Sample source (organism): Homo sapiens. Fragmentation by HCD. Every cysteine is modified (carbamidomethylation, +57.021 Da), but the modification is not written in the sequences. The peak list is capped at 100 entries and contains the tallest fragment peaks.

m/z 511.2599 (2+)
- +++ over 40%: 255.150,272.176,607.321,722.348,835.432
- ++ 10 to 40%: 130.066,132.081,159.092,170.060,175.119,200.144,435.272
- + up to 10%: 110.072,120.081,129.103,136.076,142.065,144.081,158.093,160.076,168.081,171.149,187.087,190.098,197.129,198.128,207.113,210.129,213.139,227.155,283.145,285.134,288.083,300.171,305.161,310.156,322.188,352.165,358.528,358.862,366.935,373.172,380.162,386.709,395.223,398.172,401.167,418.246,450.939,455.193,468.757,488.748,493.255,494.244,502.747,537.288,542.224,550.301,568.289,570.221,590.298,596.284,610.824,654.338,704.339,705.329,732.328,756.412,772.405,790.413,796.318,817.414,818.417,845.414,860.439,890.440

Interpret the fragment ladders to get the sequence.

The neutral mass is 1020.505 Da for the 2+ precursor at m/z 511.2599.

With water plus a proton (19.018) as the starting point, the y ladder from the C-terminus reads:
y1 175.119: +156.101 = R
y2 322.188: +147.069 = F
y3 435.272: +113.084 = L/I
y4 550.301: +115.029 = D
y5 607.321: +57.020 = G
y6 722.348: +115.027 = D
y7 835.432: +113.084 = L/I
Step from the final y ion to the whole peptide (MH+): 186.08 = W

For the matched peptide, WLDGDLFR, the calculated mass is 1020.503 Da. The masses do not tell L from I, so that choice is not read from the ladders.

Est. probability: 99%
Annotation:
* 120.081 = Imm-F
* 158.093 = y1-NH3
* 159.092 = Imm-W
* 175.119 = y1
* 272.176 = a2
* 288.083 = int. DGD
* 300.171 = b2
* 305.161 = y2-NH3
* 322.188 = y2
* 401.167 = int. LDGD
* 418.246 = y3-NH3
* 435.272 = y3
* 502.747 = prec-NH3 2+
* 550.301 = y4
* 590.298 = y5-NH3
* 607.321 = y5
* 704.339 = y6-H2O
* 722.348 = y6
* 835.432 = y7